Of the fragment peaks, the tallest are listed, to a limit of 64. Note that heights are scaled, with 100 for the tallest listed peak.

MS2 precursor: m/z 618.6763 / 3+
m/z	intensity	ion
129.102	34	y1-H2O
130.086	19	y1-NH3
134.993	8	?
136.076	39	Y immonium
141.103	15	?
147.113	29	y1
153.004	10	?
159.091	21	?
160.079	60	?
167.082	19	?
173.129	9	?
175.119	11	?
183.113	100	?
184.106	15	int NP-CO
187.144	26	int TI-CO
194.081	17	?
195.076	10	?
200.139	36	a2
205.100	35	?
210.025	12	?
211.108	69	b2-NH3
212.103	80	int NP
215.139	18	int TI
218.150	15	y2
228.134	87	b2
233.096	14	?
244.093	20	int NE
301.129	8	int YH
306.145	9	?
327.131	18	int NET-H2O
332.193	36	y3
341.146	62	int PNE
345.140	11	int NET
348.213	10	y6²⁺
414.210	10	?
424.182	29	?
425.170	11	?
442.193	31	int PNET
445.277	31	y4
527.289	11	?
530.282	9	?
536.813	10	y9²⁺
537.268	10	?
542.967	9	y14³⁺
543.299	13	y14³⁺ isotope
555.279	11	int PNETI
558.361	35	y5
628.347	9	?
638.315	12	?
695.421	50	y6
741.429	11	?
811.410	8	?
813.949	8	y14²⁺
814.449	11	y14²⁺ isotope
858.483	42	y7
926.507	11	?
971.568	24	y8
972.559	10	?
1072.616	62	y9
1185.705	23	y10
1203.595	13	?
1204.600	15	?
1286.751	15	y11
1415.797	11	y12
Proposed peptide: LNPNETITLYHLLNAK, probability 0.99
Formula: C84H136N22O25 | Calculated mass: 1853.0047 Da | Precursor error: +1.3 ppm | Matched intensity: 66% | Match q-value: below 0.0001 | Protein match: Large ribosomal subunit protein uL15/eL18 domain-containing protein (LtaPh_1600200, A0A640KE63) | Residues: 239-254 | Observed mass: 1853.007 Da | Order not shown by the fragments: L1-N2, P3-N4

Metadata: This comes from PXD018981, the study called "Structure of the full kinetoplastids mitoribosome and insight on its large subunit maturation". Organisms in this study: Leishmania tarentolae and Trypanosoma cruzi cruzi. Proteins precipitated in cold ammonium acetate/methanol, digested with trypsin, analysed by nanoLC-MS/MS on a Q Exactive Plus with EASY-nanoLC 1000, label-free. The peptides come from proteins digested with trypsin. The fragmentation method was HCD.